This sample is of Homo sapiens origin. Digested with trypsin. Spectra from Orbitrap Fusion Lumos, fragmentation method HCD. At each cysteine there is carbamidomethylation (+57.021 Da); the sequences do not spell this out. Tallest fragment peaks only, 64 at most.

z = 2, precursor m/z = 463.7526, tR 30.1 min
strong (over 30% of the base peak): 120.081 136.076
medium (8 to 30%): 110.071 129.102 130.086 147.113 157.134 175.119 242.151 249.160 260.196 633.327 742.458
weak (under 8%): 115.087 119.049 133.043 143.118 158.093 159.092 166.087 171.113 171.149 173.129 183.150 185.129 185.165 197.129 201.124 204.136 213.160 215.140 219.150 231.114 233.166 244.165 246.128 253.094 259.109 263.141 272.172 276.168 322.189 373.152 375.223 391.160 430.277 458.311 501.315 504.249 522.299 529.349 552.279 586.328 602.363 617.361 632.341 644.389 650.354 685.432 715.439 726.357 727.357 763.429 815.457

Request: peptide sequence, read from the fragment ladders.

In neutral form, the 2+ precursor at m/z 463.7526 has a mass of 925.491 Da.

We read the y series from the C-terminus, starting from water plus a proton (19.018):
y1 147.113: +128.095 = K
y2 260.196: +113.083 = L/I
y3 375.223: +115.027 = D
y4 522.299: +147.076 = F
y5 650.354: +128.055 = Q
y6 763.429: +113.075 = L/I
Last y ion to whole peptide (MH+): 163.07 = Y

Sequence matched: YLQFDIK (theoretical mass 925.491 Da). Telling L from I takes more than these masses.

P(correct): 99%
Peak identities: Y immonium (136.076), F immonium (120.081), y1 (147.113), a2 (249.160), y1-H2O (129.102), y2 (260.196), LQ internal (242.151), y1-NH3 (130.086), y5-NH3 (633.327), y5 (650.354), y6 (763.429), y4 (522.299), QFD internal (391.160), b4 (552.279), y3 (375.223), y5-H2O (632.341)